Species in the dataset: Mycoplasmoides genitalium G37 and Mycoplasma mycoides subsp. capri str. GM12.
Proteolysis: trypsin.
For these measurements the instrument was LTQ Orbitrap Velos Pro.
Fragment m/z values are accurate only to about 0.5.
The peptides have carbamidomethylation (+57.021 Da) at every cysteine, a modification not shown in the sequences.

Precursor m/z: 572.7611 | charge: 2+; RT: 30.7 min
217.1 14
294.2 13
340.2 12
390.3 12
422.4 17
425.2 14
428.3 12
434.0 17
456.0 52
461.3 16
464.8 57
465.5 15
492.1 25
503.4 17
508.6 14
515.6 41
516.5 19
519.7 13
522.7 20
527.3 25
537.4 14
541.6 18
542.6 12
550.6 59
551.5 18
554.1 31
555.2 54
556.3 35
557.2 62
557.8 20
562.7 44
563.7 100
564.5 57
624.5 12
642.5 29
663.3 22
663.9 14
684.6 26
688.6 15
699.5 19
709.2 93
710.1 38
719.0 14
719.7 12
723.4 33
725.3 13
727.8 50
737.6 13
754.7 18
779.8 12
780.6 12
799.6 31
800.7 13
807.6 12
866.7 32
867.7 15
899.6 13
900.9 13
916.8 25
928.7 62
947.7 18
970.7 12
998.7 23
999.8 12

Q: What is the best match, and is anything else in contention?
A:
1. TDEDFDKFK	confident

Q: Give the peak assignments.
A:
b2 217.1
y2 294.2
y3 422.4
b4 461.3
y7 2+ 464.8
y8 2+ 522.7
y4 537.4
parent-H2O 2+ 563.7
y5 684.6
b6 723.4
y6 799.6
y6 isotope 800.7
y7 928.7
b8 998.7
b8 isotope 999.8